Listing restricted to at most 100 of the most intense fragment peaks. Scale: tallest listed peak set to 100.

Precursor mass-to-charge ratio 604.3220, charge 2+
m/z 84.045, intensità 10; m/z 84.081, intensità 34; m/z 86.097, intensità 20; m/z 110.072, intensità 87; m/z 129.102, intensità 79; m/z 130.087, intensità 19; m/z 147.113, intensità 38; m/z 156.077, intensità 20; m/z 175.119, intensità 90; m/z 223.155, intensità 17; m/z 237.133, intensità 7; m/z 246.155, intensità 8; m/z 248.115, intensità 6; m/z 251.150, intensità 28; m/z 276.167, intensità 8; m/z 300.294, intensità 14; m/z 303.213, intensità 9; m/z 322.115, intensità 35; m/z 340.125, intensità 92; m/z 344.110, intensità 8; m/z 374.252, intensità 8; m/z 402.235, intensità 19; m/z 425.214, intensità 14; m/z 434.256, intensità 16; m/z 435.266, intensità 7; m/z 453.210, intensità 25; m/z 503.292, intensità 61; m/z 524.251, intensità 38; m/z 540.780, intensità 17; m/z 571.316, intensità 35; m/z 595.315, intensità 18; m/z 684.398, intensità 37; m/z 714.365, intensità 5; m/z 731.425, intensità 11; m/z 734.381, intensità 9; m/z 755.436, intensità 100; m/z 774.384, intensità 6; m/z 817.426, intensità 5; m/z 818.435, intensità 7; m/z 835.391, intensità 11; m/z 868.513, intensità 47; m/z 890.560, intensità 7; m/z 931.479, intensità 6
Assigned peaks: 175.12 = y1 | 303.21 = y2 | 434.26 = y3 | 571.32 = y4 | 684.40 = y5 | 755.44 = y6 | 868.51 = y7 | 503.29 = y8++ | 340.13 = b3 | 453.21 = b4 | 524.25 = b5 | 774.38 = b7 | 322.12 = b3-H2O | 425.21 = a4 | 595.32 = precursor-H2O++ | 223.16 = internal HL-CO | 251.15 = internal HL | 84.08 = Imm-K-NH3 | 86.10 = Imm-L/I | 110.07 = Imm-H
Suggested sequence: SDHLALHMKR, confident
Chemical formula: C51H86N18O14S
Calculated monoisotopic mass: 1206.6292 Da
Precursor error: +0.2 ppm
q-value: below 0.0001
Residues the ladder does not order: S1-D2

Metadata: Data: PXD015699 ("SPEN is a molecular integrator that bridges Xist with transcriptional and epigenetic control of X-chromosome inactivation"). Sample origin: Mus musculus. The proteins had been digested by trypsin. Acquisition details: instrument Q Exactive HF-X, fragmentation HCD.